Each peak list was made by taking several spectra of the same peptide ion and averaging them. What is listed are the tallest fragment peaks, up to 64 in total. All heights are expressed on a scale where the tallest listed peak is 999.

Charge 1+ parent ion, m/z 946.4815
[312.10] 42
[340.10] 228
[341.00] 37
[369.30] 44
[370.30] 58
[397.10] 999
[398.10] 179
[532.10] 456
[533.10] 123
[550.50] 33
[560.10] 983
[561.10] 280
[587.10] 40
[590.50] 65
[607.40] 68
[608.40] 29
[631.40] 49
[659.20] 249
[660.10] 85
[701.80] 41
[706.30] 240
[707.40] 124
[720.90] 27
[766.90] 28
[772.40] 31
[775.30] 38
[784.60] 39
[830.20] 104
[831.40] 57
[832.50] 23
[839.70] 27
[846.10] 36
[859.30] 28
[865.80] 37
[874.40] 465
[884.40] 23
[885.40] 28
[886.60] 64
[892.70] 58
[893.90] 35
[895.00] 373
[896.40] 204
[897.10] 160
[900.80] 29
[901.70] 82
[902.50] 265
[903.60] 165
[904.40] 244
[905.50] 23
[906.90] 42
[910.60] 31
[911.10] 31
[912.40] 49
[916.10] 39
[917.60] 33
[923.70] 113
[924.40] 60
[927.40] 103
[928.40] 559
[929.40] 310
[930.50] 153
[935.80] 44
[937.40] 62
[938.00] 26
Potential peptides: {"C[Pyro-carbamidomethyl]PVGYVLR": "near certain"}
Theoretical neutral mass: 945.4742 Da
Bond coverage: 5 of 7
Explained peaks:
397.10 → b4
560.10 → b5
928.40 → precursor-H2O
532.10 → a5
561.10 → b5 M+1
659.20 → b6
706.30 → y6
340.10 → b3
398.10 → b4 M+1
707.40 → y6 M+1
660.10 → b6 M+1
312.10 → a3

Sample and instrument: The sample was sourced from Rattus norvegicus. Peptides were fragmented with CID. Fragment tolerance: 0.5 m/z.